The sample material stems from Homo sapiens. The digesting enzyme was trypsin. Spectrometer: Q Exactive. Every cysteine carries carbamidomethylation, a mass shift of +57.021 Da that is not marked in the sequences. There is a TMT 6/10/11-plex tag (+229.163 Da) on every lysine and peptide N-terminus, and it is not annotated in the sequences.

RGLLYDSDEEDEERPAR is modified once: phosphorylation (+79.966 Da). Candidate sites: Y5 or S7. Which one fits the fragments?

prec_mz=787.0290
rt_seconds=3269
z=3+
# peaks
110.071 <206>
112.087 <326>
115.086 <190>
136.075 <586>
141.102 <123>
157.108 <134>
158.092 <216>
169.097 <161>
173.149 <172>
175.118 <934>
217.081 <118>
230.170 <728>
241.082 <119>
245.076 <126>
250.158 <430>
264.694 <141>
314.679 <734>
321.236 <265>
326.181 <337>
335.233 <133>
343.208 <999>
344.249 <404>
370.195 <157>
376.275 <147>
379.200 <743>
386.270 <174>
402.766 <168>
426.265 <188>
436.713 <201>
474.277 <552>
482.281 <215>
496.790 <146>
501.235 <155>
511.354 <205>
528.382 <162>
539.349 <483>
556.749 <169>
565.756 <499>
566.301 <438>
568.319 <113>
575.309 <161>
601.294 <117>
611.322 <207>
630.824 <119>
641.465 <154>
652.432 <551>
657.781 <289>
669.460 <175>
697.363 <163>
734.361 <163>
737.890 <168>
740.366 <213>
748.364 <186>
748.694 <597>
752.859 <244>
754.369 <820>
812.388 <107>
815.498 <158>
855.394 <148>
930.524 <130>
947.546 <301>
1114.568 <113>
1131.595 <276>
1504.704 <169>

b6^2+ at 474.277 and b6 at 947.546: consistent with S7, not with Y5. The site turns out to be S7: RGLLYDS[Phospho]DEEDEERPAR.

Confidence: 99%
Annotation: Imm-R-17 112.087, Imm-Y 136.075, PA-28 internal 141.102, y1-18 157.108, y1-17 158.092, PA internal 169.097, y1 175.118, DE-28 internal 217.081, tag ion 230.170, DE internal 245.076, y4^2+ 250.158, y5^2+ 314.679, y3-17 326.181, b4^2+ 335.233, y3 343.208, y6-18^2+ 370.195, y6^2+ 379.200, b1 386.270, b2-17 426.265, y7^2+ 436.713, b6^2+ 474.277, y4-17 482.281, y8^2+ 501.235, a3 528.382, b3-17 539.349, y9-18^2+ 556.749, y9^2+ 565.756, b8-98^2+ 566.301, y5-17 611.322, b9-98^2+ 630.824, a4 641.465, b4-17 652.432, y11-98^2+ 657.781, b4 669.460, y6-17 740.366, b11-98^2+ 752.859, precursor-98^3+ 754.369, b5-17 815.498, y7-17 855.394, b6-17 930.524, b6 947.546, b8-98 1131.595, b11-98 1504.704